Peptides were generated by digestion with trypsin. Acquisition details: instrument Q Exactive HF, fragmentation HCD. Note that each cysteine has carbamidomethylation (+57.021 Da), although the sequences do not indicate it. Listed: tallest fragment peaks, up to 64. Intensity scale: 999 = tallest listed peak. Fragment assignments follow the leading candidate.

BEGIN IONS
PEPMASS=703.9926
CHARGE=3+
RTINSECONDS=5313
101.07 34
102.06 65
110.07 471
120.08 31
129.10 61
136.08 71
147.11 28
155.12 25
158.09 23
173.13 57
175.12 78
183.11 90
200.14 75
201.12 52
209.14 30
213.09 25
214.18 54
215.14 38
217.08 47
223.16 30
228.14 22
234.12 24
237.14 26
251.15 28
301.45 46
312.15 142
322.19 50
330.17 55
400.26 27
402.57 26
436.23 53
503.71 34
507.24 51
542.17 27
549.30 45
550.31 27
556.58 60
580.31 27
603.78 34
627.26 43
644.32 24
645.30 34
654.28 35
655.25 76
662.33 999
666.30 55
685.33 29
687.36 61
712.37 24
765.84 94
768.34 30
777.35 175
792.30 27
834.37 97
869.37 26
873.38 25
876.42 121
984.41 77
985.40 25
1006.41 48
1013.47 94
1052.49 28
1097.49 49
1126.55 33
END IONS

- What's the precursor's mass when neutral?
  In daltons, 2108.956, from (m/z − 1.00728) × 3.

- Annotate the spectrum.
  175.12 y1 +R; 322.19 y2 +F; 436.23 y3 +N; 662.33 y5 +PE; 777.35 y6 +D; 876.42 y7 +V; 1013.47 y8 +H; 507.24 y8++; 1126.55 y9 +L; 765.84 y12++ +CDQ[Deamidated]; 834.37 y13++ +H; 666.30 y16+++ +SEL; 201.12 b2 +LS; 330.17 b3 +E; 580.31 b5 +LH; 984.41 b8 +CDQ[Deamidated]; 1097.49 b9 +L; 158.09 y1-NH3; 644.32 y5-H2O; 645.30 y5-NH3; 183.11 b2-H2O; 312.15 b3-H2O; 173.13 a2; 209.14 HV-CO internal; 213.09 DP internal; 217.08 SE internal; 223.16 LH-CO internal; 237.14 HV internal; 251.15 LH internal; 102.06 immonium E; 110.07 immonium H; 120.08 immonium F

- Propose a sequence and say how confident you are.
  LSELHCDQ[Deamidated]LHVDPENFR [highly likely]